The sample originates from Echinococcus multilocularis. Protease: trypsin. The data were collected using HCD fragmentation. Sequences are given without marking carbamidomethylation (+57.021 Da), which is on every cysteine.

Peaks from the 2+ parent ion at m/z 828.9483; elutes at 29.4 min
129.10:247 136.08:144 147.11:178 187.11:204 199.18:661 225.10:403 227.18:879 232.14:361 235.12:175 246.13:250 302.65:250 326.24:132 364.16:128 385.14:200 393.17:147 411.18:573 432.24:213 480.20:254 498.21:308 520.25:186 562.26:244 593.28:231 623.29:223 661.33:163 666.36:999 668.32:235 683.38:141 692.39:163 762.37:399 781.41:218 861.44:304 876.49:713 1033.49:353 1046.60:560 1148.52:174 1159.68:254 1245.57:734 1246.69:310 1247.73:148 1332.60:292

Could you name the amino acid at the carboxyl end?
Residue: lysine (K).

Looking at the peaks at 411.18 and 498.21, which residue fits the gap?
A difference of 87.03 is observed; it matches serine (S), residue mass 87.03.

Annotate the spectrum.
- y1-H2O, 129.10
- y1, 147.11
- internal HS, 225.10
- internal PH, 235.12
- a2, 246.13
- internal PHE, 364.16
- b3-H2O, 393.17
- b3, 411.18
- y4, 432.24
- b4-H2O, 480.20
- b4, 498.21
- internal PHEGV, 520.25
- b5-H2O, 593.28
- y6, 666.36
- b6, 668.32
- y13-H2O++, 683.38
- y13++, 692.39
- b7, 781.41
- y8, 876.49
- y10, 1046.60
- y11, 1159.68

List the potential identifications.
CLHSIGLPLPHEGVK (99%)
Probably co-isolated: LLVSPDGDVTVTNDGR, 2+, precursor 829.42. Ions: b2 227.18, y2 232.14, b3 326.24, y5 562.26, y6 661.33, y7 762.37, y8 861.44, y10 1033.49, y11 1148.52, y12 1245.57, y13 1332.60